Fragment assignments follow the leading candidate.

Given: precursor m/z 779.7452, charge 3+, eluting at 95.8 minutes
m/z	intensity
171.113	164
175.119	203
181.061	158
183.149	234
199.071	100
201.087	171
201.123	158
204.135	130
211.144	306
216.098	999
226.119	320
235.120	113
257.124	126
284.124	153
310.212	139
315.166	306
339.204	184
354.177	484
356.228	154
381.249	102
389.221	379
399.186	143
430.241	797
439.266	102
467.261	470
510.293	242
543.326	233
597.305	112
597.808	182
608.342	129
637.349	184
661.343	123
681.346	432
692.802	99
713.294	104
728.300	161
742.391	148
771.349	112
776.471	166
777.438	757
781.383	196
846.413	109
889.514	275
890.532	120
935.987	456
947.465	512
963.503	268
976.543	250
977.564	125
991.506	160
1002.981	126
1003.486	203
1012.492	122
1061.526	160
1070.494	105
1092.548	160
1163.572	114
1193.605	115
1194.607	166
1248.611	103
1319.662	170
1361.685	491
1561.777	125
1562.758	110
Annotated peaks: 430.241 = y4 | 777.438 = y7 | 1361.685 = y13 | 354.177 = int. PQQ | 467.261 = b4 | 935.987 = y18++ | 681.346 = y13++ | 389.221 = y7++ | 226.119 = int. PQ | 211.144 = b2 | 963.503 = y9 | 976.543 = b9 | 510.293 = int. PLVAE | 183.149 = a2 | 543.326 = y5 | 175.119 = y1 | 781.383 = y15++ | 339.204 = b3 | 201.087 = int. AE | 776.471 = b7 | 171.113 = int. VA | 1092.548 = y10 | 991.506 = y19-NH3++ | 284.124 = int. GEP | 399.186 = int. AEPT | 310.212 = int. PLV | 257.124 = int. QQ | 1561.777 = y15 | 1163.572 = y11 | 235.120 = int. PH | 381.249 = int. PLVA | 439.266 = a4
ID: LPQQPLVAEPTAEGEPHLPTGR - high
Mods: none | Chemical formula: C103H165N29O33 | Calculated mass: 2336.2125 Da | Matched intensity: 59% | Bonds covered: 12 of 21 | Protein match: Transmembrane and coiled-coil domain-containing protein 4 (TMCO4, Q5TGY1) | Taxon: Homo sapiens | Precursor neutral mass: 2336.214 Da | Residues whose order the peaks leave open: L1-P2, P5-V7, A8-E9, P10-T11, G14-E15, P16-H17, P19-G21

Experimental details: Species listed for the study: Homo sapiens and Mus musculus. The digestion used trypsin. Spectra from Q Exactive.